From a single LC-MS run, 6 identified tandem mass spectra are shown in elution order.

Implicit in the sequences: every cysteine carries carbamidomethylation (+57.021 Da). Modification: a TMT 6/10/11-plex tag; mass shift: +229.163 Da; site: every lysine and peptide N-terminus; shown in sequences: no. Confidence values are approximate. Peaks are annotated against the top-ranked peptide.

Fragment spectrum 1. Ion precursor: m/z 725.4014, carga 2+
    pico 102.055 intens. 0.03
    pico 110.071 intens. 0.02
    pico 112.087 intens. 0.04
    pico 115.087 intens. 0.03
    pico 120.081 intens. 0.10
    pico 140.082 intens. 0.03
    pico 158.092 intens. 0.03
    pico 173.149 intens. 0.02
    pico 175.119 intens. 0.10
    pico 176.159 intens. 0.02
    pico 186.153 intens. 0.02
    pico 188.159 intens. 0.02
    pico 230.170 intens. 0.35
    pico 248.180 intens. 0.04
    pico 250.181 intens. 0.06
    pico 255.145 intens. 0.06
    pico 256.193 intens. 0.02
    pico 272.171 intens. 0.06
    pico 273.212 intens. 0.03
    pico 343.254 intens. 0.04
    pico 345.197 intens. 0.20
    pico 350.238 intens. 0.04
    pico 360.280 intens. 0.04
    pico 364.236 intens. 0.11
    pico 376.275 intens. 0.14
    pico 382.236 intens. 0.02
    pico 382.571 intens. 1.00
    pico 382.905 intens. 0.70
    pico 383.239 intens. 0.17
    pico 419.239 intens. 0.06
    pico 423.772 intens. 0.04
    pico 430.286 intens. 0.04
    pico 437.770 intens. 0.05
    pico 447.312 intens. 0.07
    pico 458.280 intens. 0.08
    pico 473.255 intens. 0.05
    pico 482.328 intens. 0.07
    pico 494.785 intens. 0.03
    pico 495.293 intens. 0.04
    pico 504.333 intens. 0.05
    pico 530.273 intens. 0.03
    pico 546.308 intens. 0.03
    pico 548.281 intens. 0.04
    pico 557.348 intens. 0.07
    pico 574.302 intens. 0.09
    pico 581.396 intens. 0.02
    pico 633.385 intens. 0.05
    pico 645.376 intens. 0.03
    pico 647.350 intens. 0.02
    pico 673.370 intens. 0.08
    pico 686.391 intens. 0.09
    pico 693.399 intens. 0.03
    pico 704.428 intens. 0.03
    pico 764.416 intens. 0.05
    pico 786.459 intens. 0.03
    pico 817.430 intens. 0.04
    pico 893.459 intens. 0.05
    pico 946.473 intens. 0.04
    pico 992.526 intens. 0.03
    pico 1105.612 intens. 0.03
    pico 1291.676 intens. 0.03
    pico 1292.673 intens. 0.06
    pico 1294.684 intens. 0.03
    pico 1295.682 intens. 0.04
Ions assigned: 376.275 = y1+ +K, 504.333 = y2+ +Q, 764.416 = y4+ +ME, 893.459 = y5+ +E, 992.526 = y6+ +V, 1105.612 = y7+ +L, 345.197 = b1+ +D, 458.280 = b2+ +L, 557.348 = b3+ +V, 686.391 = b4+ +E, 817.430 = b5+ +M, 946.473 = b6+ +E, 430.286 = a2+, 102.055 = imm(E), 230.170 = tag ion
Interpretation: DLVEMEQK
Posterior probability: 0.99
Alternatives: n/a
Molecular formula: C57[13C]8H110N12[15N]2O20S; Error: -4.7 ppm; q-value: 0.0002; Order not fixed by the main ion series: none

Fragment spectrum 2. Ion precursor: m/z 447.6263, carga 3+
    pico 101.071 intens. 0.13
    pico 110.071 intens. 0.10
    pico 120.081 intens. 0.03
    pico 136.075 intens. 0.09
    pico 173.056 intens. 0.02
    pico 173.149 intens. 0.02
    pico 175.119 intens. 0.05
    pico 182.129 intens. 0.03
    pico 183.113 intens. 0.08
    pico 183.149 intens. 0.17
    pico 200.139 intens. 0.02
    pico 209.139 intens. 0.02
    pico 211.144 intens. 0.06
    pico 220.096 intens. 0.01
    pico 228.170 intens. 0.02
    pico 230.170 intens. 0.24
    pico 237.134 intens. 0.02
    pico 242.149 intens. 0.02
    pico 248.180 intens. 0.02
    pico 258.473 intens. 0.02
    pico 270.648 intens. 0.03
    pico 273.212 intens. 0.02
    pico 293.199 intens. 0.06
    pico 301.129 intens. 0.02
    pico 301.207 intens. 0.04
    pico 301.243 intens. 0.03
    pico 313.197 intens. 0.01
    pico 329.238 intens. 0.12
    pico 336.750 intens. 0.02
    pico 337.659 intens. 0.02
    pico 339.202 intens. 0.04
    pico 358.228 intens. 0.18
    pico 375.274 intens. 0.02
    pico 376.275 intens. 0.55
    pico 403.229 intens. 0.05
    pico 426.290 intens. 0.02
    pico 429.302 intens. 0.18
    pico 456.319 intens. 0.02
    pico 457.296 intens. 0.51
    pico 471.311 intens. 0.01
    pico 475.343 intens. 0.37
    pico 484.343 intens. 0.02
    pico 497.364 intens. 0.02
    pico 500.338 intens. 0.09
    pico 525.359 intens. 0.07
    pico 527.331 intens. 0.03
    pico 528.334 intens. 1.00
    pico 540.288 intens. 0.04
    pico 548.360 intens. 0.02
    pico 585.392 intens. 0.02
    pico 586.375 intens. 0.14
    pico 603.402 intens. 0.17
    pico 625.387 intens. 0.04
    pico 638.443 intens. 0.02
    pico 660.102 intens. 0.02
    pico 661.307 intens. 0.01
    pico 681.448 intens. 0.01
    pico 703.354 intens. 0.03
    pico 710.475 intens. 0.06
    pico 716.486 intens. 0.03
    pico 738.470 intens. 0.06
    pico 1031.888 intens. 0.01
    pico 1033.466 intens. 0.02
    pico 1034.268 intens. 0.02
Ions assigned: 376.275 = y1+ +K, 475.343 = y2+ +V, 603.402 = y3+ +Q, 716.486 = y4+ +L, 301.207 = b1+ +A, 358.228 = b2+ +G, 457.296 = b3+ +V, 528.334 = b4+ +A, 625.387 = b5+ +P, 738.470 = b6+ +L, 585.392 = y3-H2O+, 586.375 = y3-NH3+, 273.212 = a1+, 429.302 = a3+, 500.338 = a4+, 710.475 = a6+, 183.149 = int. PL-CO, 211.144 = int. PL, 242.149 = int. LQ, 339.202 = int. PLQ, 101.071 = imm(Q), 230.170 = tag ion
Interpretation: AGVAPLQVK
Posterior probability: 0.99
Alternatives: n/a
Molecular formula: C56[13C]8H111N13[15N]2O15; Error: -1.7 ppm; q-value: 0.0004; Order not fixed by the main ion series: none
Another precursor seems to contribute: VPVLYHVER (3+, m/z 447.60): 175.119 = y1+, 403.229 = y3+, 426.290 = b2+, 525.359 = b3+, 540.288 = y4+, 638.443 = b4+, 703.354 = y5+

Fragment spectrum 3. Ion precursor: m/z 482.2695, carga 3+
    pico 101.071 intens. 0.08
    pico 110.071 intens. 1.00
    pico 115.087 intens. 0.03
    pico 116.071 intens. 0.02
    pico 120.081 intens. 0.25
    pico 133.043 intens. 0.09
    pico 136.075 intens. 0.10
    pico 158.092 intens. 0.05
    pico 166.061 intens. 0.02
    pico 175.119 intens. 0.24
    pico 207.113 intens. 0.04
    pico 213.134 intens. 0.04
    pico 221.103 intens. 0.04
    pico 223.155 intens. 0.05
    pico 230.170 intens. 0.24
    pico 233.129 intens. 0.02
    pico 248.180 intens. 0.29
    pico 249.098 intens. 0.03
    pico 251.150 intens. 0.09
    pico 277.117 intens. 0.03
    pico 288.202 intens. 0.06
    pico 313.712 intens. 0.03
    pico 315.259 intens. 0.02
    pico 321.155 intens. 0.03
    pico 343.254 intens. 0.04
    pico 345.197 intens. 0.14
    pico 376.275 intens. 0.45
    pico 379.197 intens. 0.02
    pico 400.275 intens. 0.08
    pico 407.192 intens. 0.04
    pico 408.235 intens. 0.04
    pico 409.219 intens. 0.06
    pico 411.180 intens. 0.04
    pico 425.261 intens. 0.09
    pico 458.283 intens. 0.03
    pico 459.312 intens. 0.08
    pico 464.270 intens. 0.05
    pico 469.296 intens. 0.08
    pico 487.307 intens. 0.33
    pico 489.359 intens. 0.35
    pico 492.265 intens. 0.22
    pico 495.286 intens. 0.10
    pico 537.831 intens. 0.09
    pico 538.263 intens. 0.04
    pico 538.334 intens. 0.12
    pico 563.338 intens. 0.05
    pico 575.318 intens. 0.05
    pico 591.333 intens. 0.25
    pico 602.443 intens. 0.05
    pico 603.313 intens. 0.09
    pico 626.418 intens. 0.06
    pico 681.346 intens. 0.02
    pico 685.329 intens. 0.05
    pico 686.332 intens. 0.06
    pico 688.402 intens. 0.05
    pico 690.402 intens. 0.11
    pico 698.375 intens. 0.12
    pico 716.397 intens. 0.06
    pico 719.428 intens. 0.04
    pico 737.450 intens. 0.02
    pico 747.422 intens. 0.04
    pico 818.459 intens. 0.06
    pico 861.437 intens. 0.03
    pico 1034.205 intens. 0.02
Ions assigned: 175.119 = y1+ +R, 288.202 = y2+ +L, 425.261 = y3+ +H, 213.134 = y3++, 698.375 = y5+ +CL, 861.437 = y6+ +Y, 343.254 = b1+ +I, 400.275 = b2+ +G, 487.307 = b3+ +S, 747.422 = b5+ +PY, 158.092 = y1-NH3+, 408.235 = y3-NH3+, 681.346 = y5-NH3+, 469.296 = b3-H2O+, 315.259 = a1+, 459.312 = a3+, 719.428 = a5+, 411.180 = int. CLH, 110.071 = imm(H), 133.043 = imm(C(cam)), 136.075 = imm(Y), 230.170 = tag ion
Interpretation: IGSPYCLHLR
Posterior probability: 0.99
Alternatives: n/a
Molecular formula: C62[13C]4H106N17[15N]O16S; Error: +0.5 ppm; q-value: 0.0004; Order not fixed by the main ion series: C6-L7

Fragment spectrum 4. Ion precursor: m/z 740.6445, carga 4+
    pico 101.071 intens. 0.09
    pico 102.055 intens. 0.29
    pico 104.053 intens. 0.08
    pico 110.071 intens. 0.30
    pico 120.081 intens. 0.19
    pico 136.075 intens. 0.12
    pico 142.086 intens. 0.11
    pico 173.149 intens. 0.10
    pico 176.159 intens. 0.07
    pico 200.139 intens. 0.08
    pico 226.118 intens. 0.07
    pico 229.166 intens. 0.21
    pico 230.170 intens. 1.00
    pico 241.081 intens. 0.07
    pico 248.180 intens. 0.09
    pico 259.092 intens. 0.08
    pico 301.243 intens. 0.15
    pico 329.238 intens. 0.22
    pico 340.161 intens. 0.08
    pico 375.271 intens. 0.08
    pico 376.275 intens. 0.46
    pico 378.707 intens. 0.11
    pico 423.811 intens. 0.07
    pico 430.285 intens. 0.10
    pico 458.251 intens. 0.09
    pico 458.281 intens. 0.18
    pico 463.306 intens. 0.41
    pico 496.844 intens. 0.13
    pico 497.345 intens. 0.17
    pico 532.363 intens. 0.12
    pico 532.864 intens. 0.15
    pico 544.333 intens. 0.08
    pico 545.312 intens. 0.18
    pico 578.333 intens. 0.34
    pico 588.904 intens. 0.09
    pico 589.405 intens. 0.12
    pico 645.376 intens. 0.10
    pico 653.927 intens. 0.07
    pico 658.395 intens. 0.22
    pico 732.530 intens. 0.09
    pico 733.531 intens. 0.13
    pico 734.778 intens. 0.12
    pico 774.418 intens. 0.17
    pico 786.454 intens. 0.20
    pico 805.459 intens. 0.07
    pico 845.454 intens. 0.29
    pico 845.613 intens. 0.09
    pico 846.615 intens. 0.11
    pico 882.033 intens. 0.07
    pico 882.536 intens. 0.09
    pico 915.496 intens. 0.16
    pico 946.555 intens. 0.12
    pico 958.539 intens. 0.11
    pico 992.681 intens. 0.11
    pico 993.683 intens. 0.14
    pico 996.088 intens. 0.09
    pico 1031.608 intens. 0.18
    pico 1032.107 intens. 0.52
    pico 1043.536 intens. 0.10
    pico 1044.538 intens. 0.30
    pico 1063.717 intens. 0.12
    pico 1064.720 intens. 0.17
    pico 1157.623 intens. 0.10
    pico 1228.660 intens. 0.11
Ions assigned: 376.275 = y1+ +K, 463.306 = y2+ +S, 578.333 = y3+ +D, 805.459 = y5+ +NL, 430.285 = b2+ +TV, 544.333 = b3+ +N, 645.376 = b4+ +T, 774.418 = b5+ +E, 845.454 = b6+ +A, 958.539 = b7+ +L, 340.161 = int. PQN, 101.071 = imm(Q), 102.055 = imm(E), 104.053 = imm(M), 110.071 = imm(H), 120.081 = imm(F), 230.170 = tag ion
Interpretation: TVNTEALMTVFHPQNLENLDSK
Posterior probability: 0.90
Alternatives: n/a
Molecular formula: C124[13C]8H213N31[15N]2O41S; Error: -1.3 ppm; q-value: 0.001; Order not fixed by the main ion series: T1-V2, M8-E17, N18-L19
Another precursor seems to contribute: VESLQEEIAFLKK (3+, m/z 741.12): 458.281 = b2+, 545.312 = b3+, 658.395 = b4+, 733.531 = y2+, 786.454 = b5+, 846.615 = y3+, 915.496 = b6+, 993.683 = y4+, 1044.538 = b7+, 1064.720 = y5+, 1157.623 = b8+, 1228.660 = b9+

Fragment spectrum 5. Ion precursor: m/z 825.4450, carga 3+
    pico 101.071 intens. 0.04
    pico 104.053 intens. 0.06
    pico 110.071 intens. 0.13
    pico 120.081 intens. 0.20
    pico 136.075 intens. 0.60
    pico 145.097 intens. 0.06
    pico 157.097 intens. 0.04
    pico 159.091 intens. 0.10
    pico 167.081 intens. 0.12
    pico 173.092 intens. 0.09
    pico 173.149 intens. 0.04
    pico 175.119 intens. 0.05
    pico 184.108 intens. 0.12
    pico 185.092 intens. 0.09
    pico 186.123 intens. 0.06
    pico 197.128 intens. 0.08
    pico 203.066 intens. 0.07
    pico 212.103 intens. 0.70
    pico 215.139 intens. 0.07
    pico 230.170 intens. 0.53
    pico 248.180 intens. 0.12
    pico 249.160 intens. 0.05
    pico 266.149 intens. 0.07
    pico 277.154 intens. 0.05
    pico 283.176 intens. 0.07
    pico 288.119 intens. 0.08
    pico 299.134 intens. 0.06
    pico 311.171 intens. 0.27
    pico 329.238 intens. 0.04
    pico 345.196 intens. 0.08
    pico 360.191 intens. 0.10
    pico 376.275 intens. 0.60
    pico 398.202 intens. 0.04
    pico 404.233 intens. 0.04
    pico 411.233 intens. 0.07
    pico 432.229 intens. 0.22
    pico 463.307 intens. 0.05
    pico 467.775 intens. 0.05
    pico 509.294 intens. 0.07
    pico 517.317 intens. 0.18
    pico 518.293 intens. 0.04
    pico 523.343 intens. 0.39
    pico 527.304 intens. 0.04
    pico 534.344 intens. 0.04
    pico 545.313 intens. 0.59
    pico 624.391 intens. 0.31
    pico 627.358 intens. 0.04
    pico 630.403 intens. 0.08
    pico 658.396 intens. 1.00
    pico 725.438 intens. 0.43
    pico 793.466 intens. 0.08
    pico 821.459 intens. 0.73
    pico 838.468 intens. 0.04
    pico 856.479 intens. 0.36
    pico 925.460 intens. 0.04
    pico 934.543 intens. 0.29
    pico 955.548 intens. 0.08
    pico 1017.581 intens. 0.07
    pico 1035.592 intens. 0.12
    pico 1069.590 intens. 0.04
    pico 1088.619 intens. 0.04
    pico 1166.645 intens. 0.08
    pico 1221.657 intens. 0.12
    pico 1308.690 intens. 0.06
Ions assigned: 376.275 = y1+ +K, 523.343 = y2+ +F, 624.391 = y3+ +T, 725.438 = y4+ +T, 856.479 = y5+ +M, 955.548 = y6+ +V, 1069.590 = y7+ +N, 1166.645 = y8+ +P, 345.196 = b1+ +D, 432.229 = b2+ +S, 545.313 = b3+ +I, 658.396 = b4+ +I, 821.459 = b5+ +Y, 934.543 = b6+ +L, 1035.592 = b7+ +T, 1221.657 = b9+ +AD, 1308.690 = b10+ +S, 838.468 = y5-H2O+, 527.304 = b3-H2O+, 1017.581 = b7-H2O+, 1088.619 = b8-H2O+, 404.233 = a2+, 517.317 = a3+, 630.403 = a4+, 793.466 = a5+, 145.097 = int. TA-CO, 157.097 = int. SP-CO, 167.081 = int. SP-H2O, 173.092 = int. TA, 184.108 = int. PN-CO, 185.092 = int. SP, 197.128 = int. LT-H2O, 203.066 = int. DS, 212.103 = int. PN, 215.139 = int. LT, 249.160 = int. IY-CO, 277.154 = int. IY, 288.119 = int. TAD, 299.134 = int. SPN, 311.171 = int. PNV, 398.202 = int. SPNV, 104.053 = imm(M), 120.081 = imm(F), 136.075 = imm(Y), 230.170 = tag ion
Interpretation: DSIIYLTADSPNVMTTFK
Posterior probability: 0.99
Alternatives: n/a
Molecular formula: C106[13C]8H182N22[15N]2O34S; Error: -2.0 ppm; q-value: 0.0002; Order not fixed by the main ion series: A8-D9

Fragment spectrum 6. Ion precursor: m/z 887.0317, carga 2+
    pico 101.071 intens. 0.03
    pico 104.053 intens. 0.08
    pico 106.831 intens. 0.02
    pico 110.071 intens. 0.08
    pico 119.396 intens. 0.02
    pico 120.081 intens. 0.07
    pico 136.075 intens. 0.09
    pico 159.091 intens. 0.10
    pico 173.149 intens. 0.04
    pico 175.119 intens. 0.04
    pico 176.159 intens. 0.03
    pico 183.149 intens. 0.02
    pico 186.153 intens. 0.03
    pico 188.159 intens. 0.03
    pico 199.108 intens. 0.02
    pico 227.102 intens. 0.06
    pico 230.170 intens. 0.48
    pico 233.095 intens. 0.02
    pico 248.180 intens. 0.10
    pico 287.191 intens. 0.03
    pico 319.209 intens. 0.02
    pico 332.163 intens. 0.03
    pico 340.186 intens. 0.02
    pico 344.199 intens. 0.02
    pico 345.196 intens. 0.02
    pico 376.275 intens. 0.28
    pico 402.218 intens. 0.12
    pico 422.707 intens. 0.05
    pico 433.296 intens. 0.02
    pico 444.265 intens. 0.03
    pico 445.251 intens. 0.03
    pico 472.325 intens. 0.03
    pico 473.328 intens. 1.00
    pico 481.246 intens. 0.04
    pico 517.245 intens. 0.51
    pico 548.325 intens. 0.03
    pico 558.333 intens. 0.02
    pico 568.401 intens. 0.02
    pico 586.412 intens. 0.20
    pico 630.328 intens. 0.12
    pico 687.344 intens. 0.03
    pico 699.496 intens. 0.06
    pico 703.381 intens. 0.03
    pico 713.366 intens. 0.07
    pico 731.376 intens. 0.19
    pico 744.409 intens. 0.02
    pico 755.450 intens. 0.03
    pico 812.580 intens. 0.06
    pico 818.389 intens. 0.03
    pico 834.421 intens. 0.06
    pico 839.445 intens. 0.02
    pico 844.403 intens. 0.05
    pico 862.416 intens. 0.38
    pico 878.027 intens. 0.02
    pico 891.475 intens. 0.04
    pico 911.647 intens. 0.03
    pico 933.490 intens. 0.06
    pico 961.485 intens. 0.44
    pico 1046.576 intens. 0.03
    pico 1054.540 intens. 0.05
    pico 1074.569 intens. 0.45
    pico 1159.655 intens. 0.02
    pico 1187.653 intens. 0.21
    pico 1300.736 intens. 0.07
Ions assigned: 376.275 = y1+ +K, 473.328 = y2+ +P, 586.412 = y3+ +L, 699.496 = y4+ +I, 812.580 = y5+ +L, 911.647 = y6+ +V, 287.191 = b1+ +G, 402.218 = b2+ +D, 517.245 = b3+ +D, 630.328 = b4+ +I, 731.376 = b5+ +T, 862.416 = b6+ +M, 961.485 = b7+ +V, 1074.569 = b8+ +L, 1187.653 = b9+ +I, 1300.736 = b10+ +L, 568.401 = y3-H2O+, 713.366 = b5-H2O+, 844.403 = b6-H2O+, 703.381 = a5+, 834.421 = a6+, 933.490 = a7+, 1046.576 = a8+, 1159.655 = a9+, 878.027 = prec-H2O++, 233.095 = int. TM, 332.163 = int. TMV, 344.199 = int. MVL, 445.251 = int. ITMV, 104.053 = imm(M), 230.170 = tag ion
Interpretation: GDDITMVLILPK
Posterior probability: 0.99
Alternatives: n/a
Molecular formula: C75[13C]8H143N15[15N]2O22S; Error: -2.0 ppm; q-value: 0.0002; Order not fixed by the main ion series: none

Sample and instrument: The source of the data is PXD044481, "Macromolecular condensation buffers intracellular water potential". Sample organism: Mus musculus. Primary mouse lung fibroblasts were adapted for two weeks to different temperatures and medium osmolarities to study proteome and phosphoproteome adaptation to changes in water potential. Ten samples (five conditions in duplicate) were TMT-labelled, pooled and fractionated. Sample details: material: primary lung fibroblasts; tmt channels: control, hypoosmotic, hyperosmotic, low temperature, high temperature (duplicates) mixed in one run. Proteins were subjected to digestion with trypsin. For these measurements the instrument was Q Exactive and fragmentation was done by HCD.